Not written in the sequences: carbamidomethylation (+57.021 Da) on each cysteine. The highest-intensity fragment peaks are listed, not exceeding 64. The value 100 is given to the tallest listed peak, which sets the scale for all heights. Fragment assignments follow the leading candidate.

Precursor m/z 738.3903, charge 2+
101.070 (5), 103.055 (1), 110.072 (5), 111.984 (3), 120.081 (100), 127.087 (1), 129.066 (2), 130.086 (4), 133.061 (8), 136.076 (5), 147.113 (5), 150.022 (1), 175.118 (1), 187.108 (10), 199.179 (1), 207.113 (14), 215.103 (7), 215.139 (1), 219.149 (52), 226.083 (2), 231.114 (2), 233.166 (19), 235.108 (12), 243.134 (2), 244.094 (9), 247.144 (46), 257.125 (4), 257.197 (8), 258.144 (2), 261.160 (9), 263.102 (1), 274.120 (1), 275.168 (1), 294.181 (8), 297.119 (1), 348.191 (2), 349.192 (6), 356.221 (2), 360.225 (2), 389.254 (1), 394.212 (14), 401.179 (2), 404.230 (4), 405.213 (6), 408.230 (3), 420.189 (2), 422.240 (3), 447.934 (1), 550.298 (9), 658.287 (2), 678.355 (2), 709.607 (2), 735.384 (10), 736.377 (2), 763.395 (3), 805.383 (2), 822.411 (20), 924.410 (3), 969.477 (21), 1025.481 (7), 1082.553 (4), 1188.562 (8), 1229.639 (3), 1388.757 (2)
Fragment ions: [(147.113, "y1"), (294.181, "y2"), (422.240, "y3"), (550.298, "y5"), (678.355, "y6"), (735.384, "y7"), (822.411, "y8"), (969.477, "y9"), (1082.553, "y10"), (1229.639, "y11"), (247.144, "b2"), (394.212, "b3"), (130.086, "y1-NH3"), (404.230, "y3-H2O"), (405.213, "y3-NH3"), (805.383, "y8-NH3"), (219.149, "a2"), (129.066, "internal GA"), (207.113, "internal FS-CO"), (233.166, "internal FL-CO"), (235.108, "internal FS"), (257.125, "internal QGA"), (261.160, "internal FL"), (348.191, "internal LFS"), (360.225, "internal VFL"), (408.230, "internal FLF"), (420.189, "internal FSGQ"), (101.070, "Imm-Q"), (120.081, "Imm-F")]
Best match: FVFLFSGQGAQFK 0.99
Elemental formula: C73H102N16O17
Intensity explained: 77%
Bonds covered: 10 of 12
Source protein: Malonyl CoA-acyl carrier protein transacylase (TPE_2031, S5ZW09)
Protein positions: 3-15
Measured neutral mass: 1474.766 Da

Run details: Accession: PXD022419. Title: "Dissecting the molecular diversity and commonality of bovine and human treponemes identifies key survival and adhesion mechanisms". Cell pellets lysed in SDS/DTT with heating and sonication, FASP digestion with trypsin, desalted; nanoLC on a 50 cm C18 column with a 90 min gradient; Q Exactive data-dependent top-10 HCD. Conditions of this sample: organism: Treponema pedis; material: cell pellet. Digestion: trypsin. MS/MS acquired on Q Exactive.